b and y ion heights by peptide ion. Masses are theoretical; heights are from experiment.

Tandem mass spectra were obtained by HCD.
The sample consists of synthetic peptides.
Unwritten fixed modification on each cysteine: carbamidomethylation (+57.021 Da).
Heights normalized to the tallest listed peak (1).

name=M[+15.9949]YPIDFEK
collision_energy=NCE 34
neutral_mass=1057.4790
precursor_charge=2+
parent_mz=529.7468
#m/e	RA	annotation
147.113	0.170	y1
276.155	0.064	y2
311.106	0.064	b2
326.171	0.241	y5++
374.697	0.127	y6++
408.159	0.016	b3
423.224	0.215	y3
538.251	0.234	y4
651.335	0.109	y5
748.388	1.000	y6
911.451	0.057	y7

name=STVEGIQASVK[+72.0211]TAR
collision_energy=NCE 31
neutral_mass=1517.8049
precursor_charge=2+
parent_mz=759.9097
#m/e	RA	annotation
175.119	0.953	y1
189.087	0.132	b2
246.156	0.065	y2
288.155	0.106	b3
347.204	0.140	y3
417.198	0.175	b4
466.762	0.054	y8++
474.219	0.081	b5
547.320	0.181	y4
616.336	0.053	y11++
646.388	0.118	y5
672.854	0.024	b13++
715.362	0.028	b7
716.394	0.192	y13++
733.420	0.439	y6
786.399	0.030	b8
804.457	0.676	y7
932.516	1.000	y8
972.500	0.016	b10
1045.600	0.170	y9
1102.621	0.426	y10
1172.616	0.011	b11
1231.664	0.278	y11
1330.733	0.022	y12

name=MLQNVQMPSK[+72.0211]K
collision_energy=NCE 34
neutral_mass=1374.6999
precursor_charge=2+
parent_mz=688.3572
#m/e	RA	annotation
147.113	0.087	y1
245.132	0.108	b2
347.229	0.162	y2
373.190	0.114	b3
434.261	0.096	y3
487.233	0.085	b4
531.314	1.000	y4
586.302	0.074	b5
662.354	0.327	y5
790.413	0.243	y6
889.481	0.159	y7
1003.524	0.292	y8
1131.583	0.107	y9

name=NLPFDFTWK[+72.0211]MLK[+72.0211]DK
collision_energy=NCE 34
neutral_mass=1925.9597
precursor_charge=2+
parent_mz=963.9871
#m/e	RA	annotation
147.113	0.163	y1
228.134	0.312	b2
262.140	0.449	y2
325.187	0.238	b3
462.256	0.902	y3
546.792	0.017	y7++
575.340	0.709	y4
706.380	1.000	y5
733.363	0.025	b11++
734.351	0.013	b6
835.398	0.029	b7
850.424	0.127	y12++
906.496	0.871	y6
1021.478	0.011	b8
1092.576	0.783	y7
1193.623	0.732	y8
1221.594	0.043	b9
1340.692	0.354	y9
1455.719	0.583	y10
1602.787	0.275	y11
1699.840	0.321	y12

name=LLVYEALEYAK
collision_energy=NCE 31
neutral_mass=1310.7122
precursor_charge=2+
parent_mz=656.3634
#m/e	RA	annotation
147.113	0.098	y1
218.150	0.086	y2
227.175	1.000	b2
312.174	0.026	y5++
326.244	0.112	b3
381.213	0.157	y3
489.307	0.007	b4
493.745	0.014	y8++
510.256	0.146	y4
543.279	0.030	y9++
618.350	0.003	b5
623.340	0.083	y5
689.387	0.010	b6
694.377	0.199	y6
802.471	0.002	b7
823.420	0.280	y7
931.513	0.004	b8
986.483	0.442	y8
1085.551	0.333	y9
1094.577	0.002	b9
1198.635	0.023	y10

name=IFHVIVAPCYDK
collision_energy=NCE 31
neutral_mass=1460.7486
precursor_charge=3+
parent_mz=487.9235
#m/e	RA	annotation
147.113	0.629	y1
262.140	0.149	y2
305.689	0.062	b5++
341.647	0.399	y5++
398.219	0.343	b3
425.203	0.302	y3
439.268	0.039	b8++
497.287	0.510	b4
585.234	0.199	y4
610.371	0.413	b5
658.329	0.024	b11++
682.286	1.000	y5
709.440	0.255	b6
753.324	0.167	y6
780.477	0.031	b7
852.392	0.056	y7
1064.544	0.026	y9

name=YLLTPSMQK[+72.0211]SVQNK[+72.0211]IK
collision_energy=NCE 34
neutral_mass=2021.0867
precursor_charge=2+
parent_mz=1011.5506
#m/e	RA	annotation
147.113	0.073	y1
260.197	0.091	y2
277.155	1.000	b2
390.239	0.169	b3
460.313	0.097	y3
491.286	0.149	b4
574.356	0.142	y4
702.414	0.210	y5
766.411	0.213	y12++
801.483	0.119	y6
816.935	0.085	y13++
888.515	0.390	y7
1088.631	0.302	y8
1216.690	0.155	y9
1347.730	0.081	y10
1434.762	0.125	y11
1531.815	0.759	y12
1632.863	0.065	y13

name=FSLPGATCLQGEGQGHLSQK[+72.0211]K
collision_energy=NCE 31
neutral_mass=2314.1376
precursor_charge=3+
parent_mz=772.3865
#m/e	RA	annotation
147.113	0.600	y1
235.108	1.000	b2
338.205	0.033	y5++
347.229	0.688	y2
348.192	0.072	b3
406.735	0.129	y6++
435.246	0.237	y7++
475.287	0.282	y3
499.275	0.076	y8++
527.786	0.167	y9++
562.320	0.945	y4
573.303	0.175	b6
592.307	0.049	y10++
620.818	0.295	y11++
674.351	0.296	b7
675.404	0.518	y5
684.847	0.282	y12++
741.389	0.296	y13++
812.462	0.192	y6
834.381	0.037	b8
869.484	0.296	y7
871.928	0.042	y15++
935.957	0.296	y17++
997.543	0.056	y8
1054.564	0.309	y9
1183.607	0.136	y10
1240.628	0.483	y11
1368.687	0.194	y12
1481.771	0.089	y13

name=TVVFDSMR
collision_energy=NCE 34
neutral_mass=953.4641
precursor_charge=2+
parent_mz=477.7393
#m/e	RA	annotation
175.119	0.860	y1
201.123	0.373	b2
300.192	0.101	b3
306.159	0.024	y2
393.191	0.356	y3
508.218	0.192	y4
655.287	0.435	y5
754.355	1.000	y6

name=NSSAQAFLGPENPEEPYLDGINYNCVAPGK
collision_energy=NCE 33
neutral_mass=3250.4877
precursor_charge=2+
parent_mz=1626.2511
#m/e	RA	annotation
147.113	0.096	y1
202.082	0.114	b2
204.134	0.178	y2
301.187	1.000	y3
360.151	0.069	b4
372.224	0.457	y4
471.293	0.079	y5
488.210	0.066	b5
559.247	0.190	b6
631.323	0.108	y6
706.315	0.095	b7
745.366	0.146	y7
819.400	0.069	b8
876.421	0.049	b9
908.429	0.103	y8
1022.472	0.212	y9
1192.578	0.284	y11
1307.605	0.110	y12
1680.805	0.200	y15

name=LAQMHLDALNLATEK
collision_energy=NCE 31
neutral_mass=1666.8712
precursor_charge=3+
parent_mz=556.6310
#m/e	RA	annotation
147.113	1.000	y1
185.128	0.854	b2
276.155	0.578	y2
281.166	0.082	y5++
338.187	0.146	y6++
377.203	0.790	y3
405.202	0.275	b7++
448.240	0.498	y4
554.284	0.167	b10++
561.324	0.281	y5
581.286	0.137	b5
612.833	0.387	y11++
675.367	0.411	y6
678.353	0.194	y12++
742.382	0.172	y13++
761.390	0.038	b14++
777.901	0.496	y14++
788.451	0.195	y7
809.397	0.307	b7
859.488	0.167	y8
880.435	0.297	b8
974.515	0.335	y9
1087.599	0.121	y10
1107.562	0.175	b10
1224.658	0.164	y11
1355.699	0.095	y12

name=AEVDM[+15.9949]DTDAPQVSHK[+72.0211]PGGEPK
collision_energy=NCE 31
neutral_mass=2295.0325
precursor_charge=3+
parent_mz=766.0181
#m/e	RA	annotation
147.113	0.047	y1
187.108	0.045	y3++
201.087	1.000	b2
244.166	0.654	y2
300.155	0.070	b3
373.208	0.035	y3
415.182	0.063	b4
430.230	0.033	y4
461.243	0.017	y8++
487.251	0.050	y5
504.759	0.007	y9++
584.304	0.340	y6
666.849	0.192	y12++
677.245	0.026	b6
702.367	0.305	y13++
756.817	0.050	b14++
759.881	0.151	y14++
784.420	0.110	y7
810.405	0.167	y15++
867.918	0.307	y16++
893.319	0.009	b8
921.479	0.040	y8
941.436	0.027	y17++
964.356	0.015	b9
998.949	0.135	y18++
1008.511	0.122	y9
1048.484	0.022	y19++
1075.471	0.003	b20++
1107.579	0.108	y10
1332.691	0.151	y12
1403.728	0.005	y13
1619.802	0.013	y15

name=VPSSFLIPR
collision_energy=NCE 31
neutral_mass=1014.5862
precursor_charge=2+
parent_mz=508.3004
#m/e	RA	annotation
175.119	0.255	y1
197.128	0.166	b2
272.172	0.240	y2
284.160	0.029	b3
323.208	0.035	y5++
366.724	0.032	y6++
385.256	0.186	y3
410.240	0.010	y7++
458.766	1.000	y8++
498.340	0.295	y4
518.261	0.009	b5
645.408	0.278	y5
732.440	0.435	y6
744.429	0.005	b7
819.472	0.795	y7
916.525	0.220	y8

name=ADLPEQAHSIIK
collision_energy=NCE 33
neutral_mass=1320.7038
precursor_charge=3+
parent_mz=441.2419
#m/e	RA	annotation
147.113	0.974	y1
187.071	0.474	b2
187.144	0.034	y3++
260.197	0.360	y2
300.155	0.050	b3
373.281	0.079	y3
398.737	0.040	y7++
460.313	0.318	y4
463.259	0.051	y8++
511.785	1.000	y9++
568.327	0.059	y10++
597.372	0.299	y5
668.409	0.356	y6
796.468	0.442	y7
925.510	0.524	y8
1022.563	0.187	y9